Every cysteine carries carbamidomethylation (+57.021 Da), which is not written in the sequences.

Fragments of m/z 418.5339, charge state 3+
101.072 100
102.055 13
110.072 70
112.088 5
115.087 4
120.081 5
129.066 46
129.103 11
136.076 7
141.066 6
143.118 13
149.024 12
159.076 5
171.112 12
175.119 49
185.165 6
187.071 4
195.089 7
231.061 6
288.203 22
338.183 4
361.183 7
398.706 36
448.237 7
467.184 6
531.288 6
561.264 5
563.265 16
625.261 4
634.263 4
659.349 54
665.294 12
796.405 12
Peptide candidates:
  GADDVHGAGGELR, very high, 99%
Calculated mass: 1252.5796 Da | Precursor mass error: +0.2 ppm | Bond coverage: 7 of 12 | Protein: Glucose-methanol-choline oxidoreductase (Pden_1712, A1B2R5) | Residues: 136-148 | Observed mass: 1252.580 Da | Order not shown by the fragments: G1-A2, G7-A8, G9-E11
Annotated peaks: 101.07 is a2, 102.06 is imm E, 110.07 is imm H, 112.09 is imm R-NH3, 129.07 is b2, 159.08 is int AD-CO, 175.12 is y1, 187.07 is int AD, 195.09 is int HG, 231.06 is int DD, 288.20 is y2, 398.71 is y8++, 448.24 is y9++, 531.29 is y5, 563.27 is y11++, 634.26 is b7-H2O, 659.35 is y7, 796.41 is y8

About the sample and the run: Sample organism: Paracoccus denitrificans PD1222. Conditions of this sample: strain: PD1222; material: cells; time: mid-exponential phase; extract: SDS lysate, tryptic peptides (SP3). The peptides come from proteins digested with trypsin. Run on Q Exactive.